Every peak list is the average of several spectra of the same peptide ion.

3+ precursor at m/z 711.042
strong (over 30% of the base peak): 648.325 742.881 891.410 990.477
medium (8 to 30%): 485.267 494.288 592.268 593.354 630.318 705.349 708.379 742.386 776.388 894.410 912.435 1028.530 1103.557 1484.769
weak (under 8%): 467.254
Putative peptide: VVNTAYPPSVLVDAINEAMK
Estimated probability: 0.90
Calculated mass: 2130.1031 Da
Peaks accounted for: 467.254 -> b5-H2O, 485.267 -> b5, 494.288 -> internal PPSVL, 592.268 -> y5, 593.354 -> internal PPSVLV, 630.318 -> b6-H2O, 648.325 -> b6, 705.349 -> y6, 742.386 -> y14++, 742.881 -> y14++ iso1, 776.388 -> y7, 891.410 -> y8, 912.435 -> b9-NH3, 990.477 -> y9, 1028.530 -> b10, 1103.557 -> y10

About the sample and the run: The sample analysed here came from Zea mays. Dissociation method: CID.